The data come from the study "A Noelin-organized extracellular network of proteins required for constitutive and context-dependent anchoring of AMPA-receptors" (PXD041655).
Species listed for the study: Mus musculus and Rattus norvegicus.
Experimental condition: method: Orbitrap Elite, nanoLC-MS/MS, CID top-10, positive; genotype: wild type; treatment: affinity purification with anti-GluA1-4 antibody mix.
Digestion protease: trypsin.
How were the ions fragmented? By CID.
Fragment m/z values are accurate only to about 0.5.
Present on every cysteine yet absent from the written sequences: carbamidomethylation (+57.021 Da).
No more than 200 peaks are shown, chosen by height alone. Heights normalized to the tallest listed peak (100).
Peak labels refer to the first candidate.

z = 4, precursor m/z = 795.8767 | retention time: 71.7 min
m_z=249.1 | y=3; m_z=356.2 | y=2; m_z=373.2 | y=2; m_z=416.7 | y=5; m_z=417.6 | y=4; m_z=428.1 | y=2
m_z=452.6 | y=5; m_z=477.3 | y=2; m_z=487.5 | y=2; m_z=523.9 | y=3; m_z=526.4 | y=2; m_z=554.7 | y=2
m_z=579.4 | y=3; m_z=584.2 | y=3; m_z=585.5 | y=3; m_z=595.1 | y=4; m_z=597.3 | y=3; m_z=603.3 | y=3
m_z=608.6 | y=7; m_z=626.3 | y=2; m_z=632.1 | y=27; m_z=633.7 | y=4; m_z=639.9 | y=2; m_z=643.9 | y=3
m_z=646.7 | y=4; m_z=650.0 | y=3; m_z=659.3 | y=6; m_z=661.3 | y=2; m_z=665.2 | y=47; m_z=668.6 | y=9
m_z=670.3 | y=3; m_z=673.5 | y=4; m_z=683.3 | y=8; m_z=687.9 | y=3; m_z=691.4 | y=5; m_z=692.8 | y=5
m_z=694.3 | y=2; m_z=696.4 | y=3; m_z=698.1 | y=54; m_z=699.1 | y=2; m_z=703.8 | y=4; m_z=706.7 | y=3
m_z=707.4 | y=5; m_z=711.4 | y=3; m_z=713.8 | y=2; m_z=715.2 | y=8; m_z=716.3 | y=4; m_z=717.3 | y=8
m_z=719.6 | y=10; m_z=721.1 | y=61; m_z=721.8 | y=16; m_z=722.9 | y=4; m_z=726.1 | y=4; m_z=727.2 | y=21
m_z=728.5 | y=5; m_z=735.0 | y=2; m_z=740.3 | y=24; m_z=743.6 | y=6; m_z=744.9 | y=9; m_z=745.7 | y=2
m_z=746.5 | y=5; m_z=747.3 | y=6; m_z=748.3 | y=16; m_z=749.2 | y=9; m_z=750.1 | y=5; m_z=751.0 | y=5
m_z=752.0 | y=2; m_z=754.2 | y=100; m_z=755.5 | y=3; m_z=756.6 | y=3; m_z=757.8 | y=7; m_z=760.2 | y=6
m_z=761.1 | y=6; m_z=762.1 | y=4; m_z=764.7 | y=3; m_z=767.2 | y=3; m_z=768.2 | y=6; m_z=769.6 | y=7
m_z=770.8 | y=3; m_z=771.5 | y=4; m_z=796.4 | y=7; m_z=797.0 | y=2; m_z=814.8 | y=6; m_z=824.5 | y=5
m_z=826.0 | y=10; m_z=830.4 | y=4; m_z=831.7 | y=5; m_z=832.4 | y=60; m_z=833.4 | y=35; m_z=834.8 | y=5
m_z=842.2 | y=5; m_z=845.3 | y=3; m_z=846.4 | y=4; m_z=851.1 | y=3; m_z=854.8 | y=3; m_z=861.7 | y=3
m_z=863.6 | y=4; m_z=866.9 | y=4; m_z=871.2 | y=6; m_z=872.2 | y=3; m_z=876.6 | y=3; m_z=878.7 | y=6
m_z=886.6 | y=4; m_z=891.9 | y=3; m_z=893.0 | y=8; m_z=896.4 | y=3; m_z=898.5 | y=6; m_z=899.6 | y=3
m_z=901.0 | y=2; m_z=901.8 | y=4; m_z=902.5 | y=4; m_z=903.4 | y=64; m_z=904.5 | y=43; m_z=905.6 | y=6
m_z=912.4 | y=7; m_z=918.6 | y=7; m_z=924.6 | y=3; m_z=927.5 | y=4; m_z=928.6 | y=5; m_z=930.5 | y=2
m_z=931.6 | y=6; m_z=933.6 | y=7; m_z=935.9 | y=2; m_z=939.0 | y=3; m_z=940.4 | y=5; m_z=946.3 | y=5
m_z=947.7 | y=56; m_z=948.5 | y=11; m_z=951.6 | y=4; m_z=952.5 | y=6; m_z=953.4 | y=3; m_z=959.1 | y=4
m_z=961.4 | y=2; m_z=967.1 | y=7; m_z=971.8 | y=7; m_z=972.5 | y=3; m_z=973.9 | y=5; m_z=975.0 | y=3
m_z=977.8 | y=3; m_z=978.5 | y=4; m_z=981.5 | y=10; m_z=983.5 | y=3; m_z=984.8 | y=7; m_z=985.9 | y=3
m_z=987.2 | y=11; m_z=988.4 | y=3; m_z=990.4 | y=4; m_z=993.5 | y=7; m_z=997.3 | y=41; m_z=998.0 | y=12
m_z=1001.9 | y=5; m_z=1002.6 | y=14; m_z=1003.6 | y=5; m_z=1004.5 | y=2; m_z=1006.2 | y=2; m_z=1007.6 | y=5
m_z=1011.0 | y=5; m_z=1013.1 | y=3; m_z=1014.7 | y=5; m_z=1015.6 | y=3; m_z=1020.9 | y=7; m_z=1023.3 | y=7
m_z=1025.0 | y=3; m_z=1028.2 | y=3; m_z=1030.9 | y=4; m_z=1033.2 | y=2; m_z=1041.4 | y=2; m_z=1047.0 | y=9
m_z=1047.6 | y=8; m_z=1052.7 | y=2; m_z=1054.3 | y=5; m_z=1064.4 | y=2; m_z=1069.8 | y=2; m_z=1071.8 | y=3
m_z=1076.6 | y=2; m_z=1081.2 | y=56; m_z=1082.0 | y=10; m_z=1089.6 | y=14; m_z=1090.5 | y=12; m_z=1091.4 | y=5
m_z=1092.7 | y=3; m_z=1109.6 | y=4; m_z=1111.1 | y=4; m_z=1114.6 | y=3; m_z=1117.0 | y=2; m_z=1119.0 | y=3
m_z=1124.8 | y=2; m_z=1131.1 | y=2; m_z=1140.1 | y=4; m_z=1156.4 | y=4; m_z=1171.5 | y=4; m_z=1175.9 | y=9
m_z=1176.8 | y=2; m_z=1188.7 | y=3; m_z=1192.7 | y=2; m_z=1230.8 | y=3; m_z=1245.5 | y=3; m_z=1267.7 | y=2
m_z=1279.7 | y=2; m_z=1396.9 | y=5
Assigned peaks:
mz,ion
477.3,y4
832.4,y7 +PEE
903.4,y8 +A
1002.6,y9 +V
1089.6,y10 +S
1188.7,y11 +V
947.7,b16++
632.1,b16+++
997.3,b17++ +V
665.2,b17+++
1047.0,b18++ +V
698.1,b18+++
727.2,b19+++ +S
717.3,y6-H2O
1081.2,b19-H2O++
748.3,a6
833.4,y7 iso1
904.5,y8 iso1
1003.6,y9 iso1
1090.5,y10 iso1
Peptide call: ENEEHHYINMSLPIDAVVSVAPEESWGK
Chance of being right: 0.90
Modified residues: none
Molecular formula: C140H210N36O47S
Calculated monoisotopic mass: 3179.4870 Da
Matched intensity: 38%
Backbone bonds with an ion: 7 of 27
Protein's organism: Mus musculus
Precursor neutral mass: 3179.478 Da